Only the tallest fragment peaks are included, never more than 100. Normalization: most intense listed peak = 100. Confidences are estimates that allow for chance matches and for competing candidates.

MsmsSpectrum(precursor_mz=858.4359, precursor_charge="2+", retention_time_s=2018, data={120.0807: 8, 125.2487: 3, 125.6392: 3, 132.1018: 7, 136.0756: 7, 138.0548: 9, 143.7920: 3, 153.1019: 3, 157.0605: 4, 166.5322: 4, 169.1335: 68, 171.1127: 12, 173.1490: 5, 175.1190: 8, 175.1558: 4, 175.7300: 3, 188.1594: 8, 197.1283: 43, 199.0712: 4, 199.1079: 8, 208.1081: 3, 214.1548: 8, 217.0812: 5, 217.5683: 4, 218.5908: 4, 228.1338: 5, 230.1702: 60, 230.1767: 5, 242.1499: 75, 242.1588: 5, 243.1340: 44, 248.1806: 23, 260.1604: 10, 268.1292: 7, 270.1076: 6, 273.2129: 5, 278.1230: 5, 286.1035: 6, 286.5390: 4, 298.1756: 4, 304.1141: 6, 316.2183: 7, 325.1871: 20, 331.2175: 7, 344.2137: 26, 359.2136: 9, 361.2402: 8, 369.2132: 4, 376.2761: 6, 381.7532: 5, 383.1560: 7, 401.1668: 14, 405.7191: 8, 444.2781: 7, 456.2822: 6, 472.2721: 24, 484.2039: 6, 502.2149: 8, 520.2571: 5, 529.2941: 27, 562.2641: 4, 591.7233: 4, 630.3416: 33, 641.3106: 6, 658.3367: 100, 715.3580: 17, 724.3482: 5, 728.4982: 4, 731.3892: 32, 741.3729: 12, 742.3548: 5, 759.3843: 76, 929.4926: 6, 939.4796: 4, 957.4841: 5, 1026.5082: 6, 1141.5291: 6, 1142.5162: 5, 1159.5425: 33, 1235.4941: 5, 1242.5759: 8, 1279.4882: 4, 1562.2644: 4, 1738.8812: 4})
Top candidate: [TMT6plex]-NQGETPTSDTPVQL [99%]
Monoisotopic mass: 1714.8576 Da; Mass error: -0.2 ppm; Explained intensity: 63%; Cleavages seen: 10 of 13; Protein match: Cell division cycle protein 23 homolog (Cdc23, A6J2V5); Species: Rattus norvegicus; Neutral mass: 1714.857 Da; Order not shown by the fragments: P6-T7, S8-D9, P11-V12
Labelled peaks:
132.1018 y1
260.1604 y2
456.2822 y4
344.2137 b1
472.2721 b2
529.2941 b3
658.3367 b4
759.3843 b5
957.4841 b7
1159.5425 b9
242.1499 y2-H2O
243.1340 y2-NH3
641.3106 b4-NH3
741.3729 b5-H2O
742.3548 b5-NH3
939.4796 b7-H2O
1026.5082 b8-H2O
1141.5291 b9-H2O
1142.5162 b9-NH3
1242.5759 b10-H2O
316.2183 a1
444.2781 a2
630.3416 a4
731.3892 a5
929.4926 a7
286.1035 internal TSD-H2O
298.1756 internal TPV
304.1141 internal TSD
325.1871 internal PVQ
401.1668 internal PTSD
502.2149 internal PTSDT
230.1702 intact tag

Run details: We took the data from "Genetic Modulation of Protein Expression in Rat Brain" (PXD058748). Organism of origin: Rattus norvegicus. Proteolysis: trypsin. Setup: Orbitrap Fusion, HCD.